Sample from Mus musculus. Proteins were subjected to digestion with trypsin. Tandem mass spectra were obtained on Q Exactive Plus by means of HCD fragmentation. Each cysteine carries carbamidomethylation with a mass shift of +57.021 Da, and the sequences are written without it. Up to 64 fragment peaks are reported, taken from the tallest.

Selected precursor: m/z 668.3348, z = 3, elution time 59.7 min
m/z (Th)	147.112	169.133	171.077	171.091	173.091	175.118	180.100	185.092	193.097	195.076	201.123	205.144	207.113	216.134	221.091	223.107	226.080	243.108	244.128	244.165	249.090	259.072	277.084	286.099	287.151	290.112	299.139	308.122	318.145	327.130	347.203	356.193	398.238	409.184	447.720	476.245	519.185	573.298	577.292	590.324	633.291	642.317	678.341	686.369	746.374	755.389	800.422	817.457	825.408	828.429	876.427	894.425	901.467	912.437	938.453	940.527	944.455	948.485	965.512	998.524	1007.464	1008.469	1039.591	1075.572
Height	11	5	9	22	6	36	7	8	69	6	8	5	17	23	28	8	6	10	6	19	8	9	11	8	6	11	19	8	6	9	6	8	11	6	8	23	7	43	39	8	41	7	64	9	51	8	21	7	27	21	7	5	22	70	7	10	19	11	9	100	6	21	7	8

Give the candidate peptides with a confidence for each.
M[Oxidation]ENQLSASKPTGGLPETAR (99%)

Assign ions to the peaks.
175.118,y1
347.203,y3
476.245,y4
573.298,y5
287.151,y5^2+
800.422,y8
901.467,y9
998.524,y10
686.369,y14^2+
277.084,b2
519.185,b4
259.072,b2-H2O
327.130,b3-CH4SO
249.090,a2
356.193,NQL internal